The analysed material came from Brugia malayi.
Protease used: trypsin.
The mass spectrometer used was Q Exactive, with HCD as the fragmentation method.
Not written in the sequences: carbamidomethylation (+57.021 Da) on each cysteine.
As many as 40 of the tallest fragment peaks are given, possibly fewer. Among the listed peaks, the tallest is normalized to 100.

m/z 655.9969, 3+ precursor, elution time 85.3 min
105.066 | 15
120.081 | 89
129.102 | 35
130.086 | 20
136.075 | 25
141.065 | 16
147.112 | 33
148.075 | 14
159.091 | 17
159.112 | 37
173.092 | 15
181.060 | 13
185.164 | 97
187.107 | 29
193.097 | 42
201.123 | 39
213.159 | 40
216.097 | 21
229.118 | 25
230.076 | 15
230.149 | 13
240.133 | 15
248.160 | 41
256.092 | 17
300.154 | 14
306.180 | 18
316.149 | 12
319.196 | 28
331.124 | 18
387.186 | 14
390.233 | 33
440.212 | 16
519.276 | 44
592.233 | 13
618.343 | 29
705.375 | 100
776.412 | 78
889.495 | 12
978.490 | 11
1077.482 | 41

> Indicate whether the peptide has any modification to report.
No, none to report.

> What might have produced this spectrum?
LVSQDNFGTDLASVEAATK 99%

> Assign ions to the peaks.
120.081 = F immonium, 129.102 = y1-H2O, 130.086 = y1-NH3, 147.112 = y1, 173.092 = int. AT, 185.164 = a2, 187.107 = y4-NH3++, 201.123 = int. DL-CO, 213.159 = b2, 216.097 = int. SQ, 229.118 = int. DL, 230.076 = int. DN, 230.149 = y2-H2O, 248.160 = y2, 300.154 = int. DLA, 316.149 = int. SVE, 319.196 = y3, 331.124 = int. SQD, 387.186 = int. GTDL, 390.233 = y4, 519.276 = y5, 618.343 = y6, 705.375 = y7, 776.412 = y8, 889.495 = y9, 1077.482 = b10

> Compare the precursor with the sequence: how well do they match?
Compared with the calculated m/z (655.9970), the error amounts to -0.1 ppm.

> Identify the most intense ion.
The peak at m/z 705.375 comes from y7, that is, the last 7 residues (SVEAATK), charge 1+.

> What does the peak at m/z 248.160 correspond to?
m/z 248.160 is identified as y2, representing the last 2 residues (TK), charge 1+.